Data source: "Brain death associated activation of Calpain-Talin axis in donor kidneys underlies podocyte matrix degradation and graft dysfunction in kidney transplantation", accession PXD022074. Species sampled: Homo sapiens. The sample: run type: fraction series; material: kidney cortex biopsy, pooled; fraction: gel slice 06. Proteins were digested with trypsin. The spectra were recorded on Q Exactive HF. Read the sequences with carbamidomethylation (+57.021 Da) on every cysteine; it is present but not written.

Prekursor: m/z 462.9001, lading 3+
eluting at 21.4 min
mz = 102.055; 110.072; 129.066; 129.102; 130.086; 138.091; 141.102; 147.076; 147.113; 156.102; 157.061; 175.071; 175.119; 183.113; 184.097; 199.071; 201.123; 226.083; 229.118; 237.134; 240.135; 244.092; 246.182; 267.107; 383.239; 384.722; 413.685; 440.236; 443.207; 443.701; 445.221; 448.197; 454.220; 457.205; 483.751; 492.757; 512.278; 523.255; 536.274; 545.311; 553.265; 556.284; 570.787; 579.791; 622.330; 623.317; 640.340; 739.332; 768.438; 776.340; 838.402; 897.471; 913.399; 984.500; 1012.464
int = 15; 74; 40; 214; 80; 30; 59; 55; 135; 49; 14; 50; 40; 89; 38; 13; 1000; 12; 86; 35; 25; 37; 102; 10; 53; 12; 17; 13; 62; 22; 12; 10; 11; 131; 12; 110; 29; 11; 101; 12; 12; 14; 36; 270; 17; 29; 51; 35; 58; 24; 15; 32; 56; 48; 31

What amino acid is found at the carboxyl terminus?
Lysine [K].

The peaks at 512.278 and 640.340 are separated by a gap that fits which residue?
The residue matching the gap of 128.062 is glutamine (Q), residue mass 128.059.

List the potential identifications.
DLSSSEKQEHVK
Chance of being right: 0.99

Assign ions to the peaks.
| m/z | ion |
|---|---|
| 201.12 | a2 |
| 579.79 | y10²⁺ |
| 129.10 | y1-H2O |
| 147.11 | y1 |
| 492.76 | y8²⁺ |
| 246.18 | y2 |
| 536.27 | y9²⁺ |
| 229.12 | b2 |
| 130.09 | y1-NH3 |
| 110.07 | immonium H |
| 768.44 | y6 |
| 147.08 | int SS-CO |
| 383.24 | y3 |
| 640.34 | y5 |
| 175.07 | int SS |
| 984.50 | y8 |
| 570.79 | y10-H2O²⁺ |
| 237.13 | int HV |
| 897.47 | y7 |
| 512.28 | y4 |
| 623.32 | y5-NH3 |
| 622.33 | y5-H2O |
| 102.06 | immonium E |
| 157.06 | int SS-H2O |
| 440.24 | y7-H2O²⁺ |
| 384.72 | y6²⁺ |
| 483.75 | y8-H2O²⁺ |
| 267.11 | int EH |

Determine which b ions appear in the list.
b2.